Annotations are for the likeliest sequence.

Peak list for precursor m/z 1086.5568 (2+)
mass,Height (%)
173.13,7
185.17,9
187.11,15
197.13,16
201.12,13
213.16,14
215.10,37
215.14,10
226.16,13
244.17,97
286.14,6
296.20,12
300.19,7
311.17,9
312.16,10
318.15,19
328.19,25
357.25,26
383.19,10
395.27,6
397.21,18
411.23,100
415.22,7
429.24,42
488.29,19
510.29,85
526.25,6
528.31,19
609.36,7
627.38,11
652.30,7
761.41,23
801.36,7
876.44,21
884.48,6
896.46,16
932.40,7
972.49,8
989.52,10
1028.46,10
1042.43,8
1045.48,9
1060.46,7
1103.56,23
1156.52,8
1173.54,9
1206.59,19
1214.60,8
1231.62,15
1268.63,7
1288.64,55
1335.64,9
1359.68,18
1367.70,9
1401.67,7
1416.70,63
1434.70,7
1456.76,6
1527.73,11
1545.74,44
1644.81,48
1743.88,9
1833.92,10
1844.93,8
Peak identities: {"173.13": "internal TV-CO", "185.17": "internal VI-CO", "187.11": "a2", "197.13": "internal IT-H2O", "201.12": "internal TV", "213.16": "internal VI", "215.10": "b2", "215.14": "internal IT", "226.16": "y2-H2O", "244.17": "y2", "300.19": "a3", "328.19": "b3", "357.25": "y3", "411.23": "b4-H2O", "429.24": "b4", "488.29": "y4", "510.29": "b5-H2O", "528.31": "b5", "609.36": "b6-H2O", "627.38": "b6", "761.41": "y6", "876.44": "y7", "884.48": "b9", "972.49": "y8-NH3", "989.52": "y8", "1103.56": "y9", "1214.60": "y10-NH3", "1231.62": "y10", "1288.64": "y11", "1359.68": "y12", "1416.70": "y13", "1527.73": "y14-H2O", "1545.74": "y14", "1644.81": "y15", "1743.88": "y16", "1844.93": "y17"}
Matches:
1. DVITVVEGAGQNLDC(cam)IMLPK (prob. 0.99)
Formula: C93H158N24O31S2
Mass error: +1.1 ppm
Intensity explained: 78%
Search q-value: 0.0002
Protein: Malyl-CoA lyase (mcl1, A0ABY3Z085)
Organism: Streptomyces rimosus
Measured neutral mass: 2171.099 Da

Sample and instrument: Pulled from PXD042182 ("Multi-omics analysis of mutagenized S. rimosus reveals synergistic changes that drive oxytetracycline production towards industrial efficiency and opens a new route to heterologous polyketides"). Sample organism: Streptomyces rimosus subsp. rimosus. Experimental condition: material: cells. The sample was digested using trypsin. Spectra were acquired on Q Exactive HF. Processing: isotope clusters collapsed and converted to charge 1; other peaks left as measured.